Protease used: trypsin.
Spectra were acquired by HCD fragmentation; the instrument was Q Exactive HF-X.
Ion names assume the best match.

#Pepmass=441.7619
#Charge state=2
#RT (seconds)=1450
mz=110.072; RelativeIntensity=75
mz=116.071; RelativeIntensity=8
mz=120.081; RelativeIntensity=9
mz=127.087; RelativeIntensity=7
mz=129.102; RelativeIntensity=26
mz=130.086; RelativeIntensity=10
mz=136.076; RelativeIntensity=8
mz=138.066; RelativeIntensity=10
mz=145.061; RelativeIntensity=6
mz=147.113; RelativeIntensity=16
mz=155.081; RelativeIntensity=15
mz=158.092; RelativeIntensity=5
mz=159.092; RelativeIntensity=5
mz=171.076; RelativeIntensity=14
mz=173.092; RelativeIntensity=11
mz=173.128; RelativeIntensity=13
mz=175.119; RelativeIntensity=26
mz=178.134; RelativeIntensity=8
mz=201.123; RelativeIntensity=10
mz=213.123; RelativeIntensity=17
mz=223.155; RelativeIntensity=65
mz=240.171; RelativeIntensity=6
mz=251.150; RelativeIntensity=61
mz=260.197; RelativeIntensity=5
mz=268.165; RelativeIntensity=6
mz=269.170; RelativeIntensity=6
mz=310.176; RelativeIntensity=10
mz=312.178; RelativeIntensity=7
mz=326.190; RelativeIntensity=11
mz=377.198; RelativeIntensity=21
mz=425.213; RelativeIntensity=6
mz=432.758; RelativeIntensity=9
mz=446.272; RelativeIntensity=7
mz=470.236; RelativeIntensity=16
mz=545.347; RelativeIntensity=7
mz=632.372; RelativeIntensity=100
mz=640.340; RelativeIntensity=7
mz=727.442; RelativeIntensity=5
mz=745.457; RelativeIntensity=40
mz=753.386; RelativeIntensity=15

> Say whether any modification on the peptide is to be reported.
No, none.

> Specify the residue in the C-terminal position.
Arginine (R).

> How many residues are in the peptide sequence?
The peptide has 8 residues.

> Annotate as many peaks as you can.
110.072  imm. H
158.092  y1-NH3
173.128  int LS-CO
175.119  y1
201.123  int LS
223.155  a2
251.150  b2
432.758  prec-H2O++
446.272  y4
632.372  y6
727.442  y7-H2O
745.457  y7

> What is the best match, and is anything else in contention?
HLSVLASR, 0.99

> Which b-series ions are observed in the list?
b2.

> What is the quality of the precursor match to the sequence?
The calculated value is m/z 441.7614, and the resulting error is +1.1 ppm.

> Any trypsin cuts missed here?
None were missed.

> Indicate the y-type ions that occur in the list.
y1, y4, y6 and y7.